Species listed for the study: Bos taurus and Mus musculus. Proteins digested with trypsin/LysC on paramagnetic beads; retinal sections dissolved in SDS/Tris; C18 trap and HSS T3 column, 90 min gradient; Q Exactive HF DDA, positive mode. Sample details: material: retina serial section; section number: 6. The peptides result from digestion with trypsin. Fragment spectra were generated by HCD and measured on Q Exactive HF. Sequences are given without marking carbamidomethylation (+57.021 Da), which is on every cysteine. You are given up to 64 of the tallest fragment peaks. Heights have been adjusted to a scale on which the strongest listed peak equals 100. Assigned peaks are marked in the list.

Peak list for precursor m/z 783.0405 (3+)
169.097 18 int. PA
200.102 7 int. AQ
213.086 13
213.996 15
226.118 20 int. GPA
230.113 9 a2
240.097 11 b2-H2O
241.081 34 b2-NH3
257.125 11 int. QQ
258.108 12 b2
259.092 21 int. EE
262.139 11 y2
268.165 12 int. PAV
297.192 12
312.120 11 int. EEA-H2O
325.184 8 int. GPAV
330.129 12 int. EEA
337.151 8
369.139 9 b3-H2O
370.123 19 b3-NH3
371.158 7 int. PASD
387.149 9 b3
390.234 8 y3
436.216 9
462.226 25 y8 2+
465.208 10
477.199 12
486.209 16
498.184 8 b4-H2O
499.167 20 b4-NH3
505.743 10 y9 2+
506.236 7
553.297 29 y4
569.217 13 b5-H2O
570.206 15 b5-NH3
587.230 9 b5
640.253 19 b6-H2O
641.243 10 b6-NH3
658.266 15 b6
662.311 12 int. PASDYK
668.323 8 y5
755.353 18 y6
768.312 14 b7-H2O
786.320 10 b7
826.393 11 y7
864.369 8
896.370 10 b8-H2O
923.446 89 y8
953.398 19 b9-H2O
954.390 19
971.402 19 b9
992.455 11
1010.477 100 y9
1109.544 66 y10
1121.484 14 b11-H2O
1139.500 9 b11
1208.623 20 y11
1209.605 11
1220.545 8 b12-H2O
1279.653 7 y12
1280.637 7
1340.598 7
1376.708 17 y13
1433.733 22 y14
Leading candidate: QEEEAAQQGPAVVSPASDYKDK
Certainty: 0.99
PTMs: none
Elemental formula: C99H155N27O39
Calculated mass: 2346.0975 Da
Mass error: +0.9 ppm
Share of listed intensity explained: 84%
Cleavages seen: 18 of 21
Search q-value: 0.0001
From protein: Sperm-associated antigen 7 (Spag7, Q7TNE3)
Organism: Mus musculus
Neutral mass: 2346.100 Da
Order not fixed by the main ion series: Q1-E2, E4-A5, D21-K22